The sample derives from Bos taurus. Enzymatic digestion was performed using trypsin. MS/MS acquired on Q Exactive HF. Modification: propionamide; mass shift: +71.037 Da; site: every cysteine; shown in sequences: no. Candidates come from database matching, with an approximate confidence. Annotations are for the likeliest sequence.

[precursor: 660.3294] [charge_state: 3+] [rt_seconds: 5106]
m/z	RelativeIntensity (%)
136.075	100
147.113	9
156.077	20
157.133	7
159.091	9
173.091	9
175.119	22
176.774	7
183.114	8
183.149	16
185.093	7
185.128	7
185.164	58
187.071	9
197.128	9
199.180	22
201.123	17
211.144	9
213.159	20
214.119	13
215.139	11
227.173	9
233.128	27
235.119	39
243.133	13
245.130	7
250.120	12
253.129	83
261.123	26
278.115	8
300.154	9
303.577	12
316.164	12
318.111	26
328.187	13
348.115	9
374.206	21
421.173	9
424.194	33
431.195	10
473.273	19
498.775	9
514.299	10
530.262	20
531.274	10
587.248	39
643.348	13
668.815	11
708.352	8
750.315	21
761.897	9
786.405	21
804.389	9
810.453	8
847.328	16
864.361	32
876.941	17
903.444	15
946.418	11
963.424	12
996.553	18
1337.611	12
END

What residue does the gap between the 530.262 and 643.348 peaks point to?
Between the peaks lies a gap of 113.086, matching leucine or isoleucine (L/I), for which the residue mass is 113.084.

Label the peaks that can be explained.
156.077	y1 +H
253.129	y2 +P
424.194	y4 +GN
587.248	y5 +Y
750.315	y6 +Y
864.361	y7 +N
963.424	y8 +V
668.815	y11++ +PYL
213.159	b2 +VL
328.187	b3 +D
530.262	b5 +AM
643.348	b6 +L
235.119	y2-H2O
847.328	y7-NH3
946.418	y8-NH3
185.164	a2
183.149	LP-CO internal
187.071	DA internal
211.144	LP internal
214.119	VN internal
233.128	PY-CO internal
245.130	ML internal
261.123	PY internal
278.115	NY internal
300.154	LDA internal
318.111	DAM internal
374.206	LPY internal
431.195	LDAM internal
473.273	PYLV internal
136.075	imm. Y

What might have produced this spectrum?
VLDAMLPYLVNYYGNPH (confidence 0.99)

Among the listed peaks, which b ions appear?
b2, b3, b5 and b6.

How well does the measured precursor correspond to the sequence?
That is an error of +0.3 ppm, since the calculated m/z is 660.3292.

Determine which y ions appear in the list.
y1, y2, y4, y5, y6, y7, y8 and y11.

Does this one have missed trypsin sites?
Missed cleavages: none.